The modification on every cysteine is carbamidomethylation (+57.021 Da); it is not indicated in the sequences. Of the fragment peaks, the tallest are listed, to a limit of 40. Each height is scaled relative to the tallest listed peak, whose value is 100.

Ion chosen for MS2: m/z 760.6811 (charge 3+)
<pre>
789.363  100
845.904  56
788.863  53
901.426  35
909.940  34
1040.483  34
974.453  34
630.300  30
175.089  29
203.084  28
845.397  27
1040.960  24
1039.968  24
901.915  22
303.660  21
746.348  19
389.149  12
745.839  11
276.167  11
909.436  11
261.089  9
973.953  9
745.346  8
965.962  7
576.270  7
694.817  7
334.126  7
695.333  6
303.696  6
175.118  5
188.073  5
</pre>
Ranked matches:
- AMMEQLSTEPVTDRDGNETR, 0.99
Modified residues: none
Formula: C90H150N28O37S2
Theoretical neutral mass: 2279.0158 Da
Error: +2.5 ppm
Share of listed intensity explained: 58%
Backbone bonds with an ion: 11 of 19
Precursor neutral mass: 2279.021 Da
Explained peaks: [(789.363, "y14^2+i"), (845.904, "y15^2+i"), (788.863, "y14^2"), (630.300, "y11^2"), (175.089, "a2"), (203.084, "b2"), (845.397, "y15^2"), (389.149, "int(MEQ)"), (276.167, "y2"), (909.436, "y16^2"), (973.953, "y17^2"), (745.346, "y13^2"), (576.270, "y5"), (694.817, "y12^2"), (334.126, "b3"), (175.118, "y1")]

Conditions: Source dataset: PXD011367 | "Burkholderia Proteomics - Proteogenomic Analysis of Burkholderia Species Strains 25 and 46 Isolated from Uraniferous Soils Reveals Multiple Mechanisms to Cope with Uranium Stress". The sample was obtained from Burkholderia sp. H5.7(2011). Sample details: strain: SRS-46; genome: SAMN08567954; material: cells; treatment: uranyl nitrate; dose: 1000 µM uranium; time: 1 day; medium: 4 M medium with 0.04% yeast extract. The protein sample was treated with trypsin for digestion. Instrument for these spectra: Q Exactive.